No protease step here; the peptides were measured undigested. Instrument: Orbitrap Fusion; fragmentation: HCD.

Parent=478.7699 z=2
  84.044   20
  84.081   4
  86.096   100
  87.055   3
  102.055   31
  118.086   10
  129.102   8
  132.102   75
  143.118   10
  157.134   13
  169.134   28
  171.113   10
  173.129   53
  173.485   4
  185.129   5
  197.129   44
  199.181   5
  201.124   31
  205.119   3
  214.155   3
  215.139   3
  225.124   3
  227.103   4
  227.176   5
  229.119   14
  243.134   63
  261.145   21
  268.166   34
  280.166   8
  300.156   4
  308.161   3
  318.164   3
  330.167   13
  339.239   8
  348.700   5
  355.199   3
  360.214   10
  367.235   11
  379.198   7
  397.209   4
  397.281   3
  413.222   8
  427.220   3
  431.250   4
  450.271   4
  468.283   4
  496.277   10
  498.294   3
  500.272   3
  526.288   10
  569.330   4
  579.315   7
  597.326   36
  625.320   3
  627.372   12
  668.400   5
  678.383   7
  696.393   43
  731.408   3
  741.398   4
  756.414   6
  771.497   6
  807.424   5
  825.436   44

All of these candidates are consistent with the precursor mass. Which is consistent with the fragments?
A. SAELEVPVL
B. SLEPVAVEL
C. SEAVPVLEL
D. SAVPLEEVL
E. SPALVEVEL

B, peptide SLEPVAVEL. Matches (b and y ions) = 2 for A, 13 for B, 4 for C, 6 for D and 7 for E.

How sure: very strong
Marked peaks: {"132.102": "y1+", "261.145": "y2+", "360.214": "y3+", "431.250": "y4+", "627.372": "y6+", "756.414": "y7+", "201.124": "b2+", "330.167": "b3+", "427.220": "b4+", "526.288": "b5+", "597.326": "b6+", "696.393": "b7+", "825.436": "b8+", "243.134": "y2-H2O+", "579.315": "b6-H2O+", "678.383": "b7-H2O+", "807.424": "b8-H2O+", "173.129": "a2+", "498.294": "a5+", "569.330": "a6+", "668.400": "a7+", "143.118": "int VA-CO", "169.134": "int PV-CO", "171.113": "int VA", "197.129": "int PV", "227.103": "int EP", "229.119": "int VE", "268.166": "int PVA", "300.156": "int AVE", "367.235": "int PVAV", "397.209": "int EPVA", "496.277": "int PVAVE", "84.044": "Imm-E-H2O", "86.096": "Imm-L/I", "102.055": "Imm-E"}